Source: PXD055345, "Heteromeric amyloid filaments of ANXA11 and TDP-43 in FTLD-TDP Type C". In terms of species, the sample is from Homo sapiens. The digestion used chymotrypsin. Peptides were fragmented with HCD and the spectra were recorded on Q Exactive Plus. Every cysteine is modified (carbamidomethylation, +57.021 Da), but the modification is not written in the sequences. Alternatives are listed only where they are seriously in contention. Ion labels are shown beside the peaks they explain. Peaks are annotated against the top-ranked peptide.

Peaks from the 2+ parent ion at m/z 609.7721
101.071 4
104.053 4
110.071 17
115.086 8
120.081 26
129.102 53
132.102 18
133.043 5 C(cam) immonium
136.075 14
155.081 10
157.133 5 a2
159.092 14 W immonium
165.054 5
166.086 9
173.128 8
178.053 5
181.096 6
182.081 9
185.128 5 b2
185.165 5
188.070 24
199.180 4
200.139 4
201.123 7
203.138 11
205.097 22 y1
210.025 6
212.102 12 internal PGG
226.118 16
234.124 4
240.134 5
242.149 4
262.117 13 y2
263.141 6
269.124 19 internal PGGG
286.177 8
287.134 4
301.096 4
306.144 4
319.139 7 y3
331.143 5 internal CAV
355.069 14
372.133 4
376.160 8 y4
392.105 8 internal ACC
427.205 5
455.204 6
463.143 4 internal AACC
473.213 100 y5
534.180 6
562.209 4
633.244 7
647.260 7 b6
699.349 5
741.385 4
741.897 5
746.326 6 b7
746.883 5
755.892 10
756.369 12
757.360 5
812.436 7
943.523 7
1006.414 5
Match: LAACCAVPGGGW
Posterior probability: 0.99
Calculated monoisotopic mass: 1217.5321 Da
Mass error: -2.1 ppm
Bonds covered: 7 of 11
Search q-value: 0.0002
Protein's organism: Homo sapiens
Neutral mass: 1217.530 Da
Residues the ladder does not order: L1-A2, A3-A6